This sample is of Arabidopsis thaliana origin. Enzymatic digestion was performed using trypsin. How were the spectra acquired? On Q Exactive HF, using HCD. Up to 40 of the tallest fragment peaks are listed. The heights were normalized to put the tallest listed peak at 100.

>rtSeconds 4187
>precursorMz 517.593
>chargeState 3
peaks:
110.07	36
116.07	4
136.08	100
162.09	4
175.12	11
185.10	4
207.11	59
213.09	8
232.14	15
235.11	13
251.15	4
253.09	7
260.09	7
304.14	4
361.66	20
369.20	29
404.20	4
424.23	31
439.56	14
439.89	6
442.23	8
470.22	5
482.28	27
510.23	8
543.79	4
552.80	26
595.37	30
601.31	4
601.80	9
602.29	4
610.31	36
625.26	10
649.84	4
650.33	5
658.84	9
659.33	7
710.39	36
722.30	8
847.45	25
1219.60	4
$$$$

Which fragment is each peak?
y(1) at 175.12, y(2) at 232.14, y(3) at 369.20, y(3)²⁺ at 185.10, y(4) at 482.28, y(5) at 595.37, y(6) at 710.39, y(7) at 847.45, y(7)²⁺ at 424.23, y(10)²⁺ at 552.80, y(10)-H2O²⁺ at 543.79, y(11)-NH3²⁺ at 601.31, internal LH at 251.15, internal HD at 253.09, immonium H at 110.07

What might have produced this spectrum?
FANNGSLHDILHGR
Assignment confidence: 90%

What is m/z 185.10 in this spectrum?
At m/z 185.10: y(3)²⁺, corresponding to the last 3 residues (HGR), charge 2+.

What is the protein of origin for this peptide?
Probable receptor-like protein kinase At2g47060 (At2g47060, O80719), residues 147 to 160; it is shared, with other genes numbering 3.

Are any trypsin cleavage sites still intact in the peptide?
Missed sites: 0.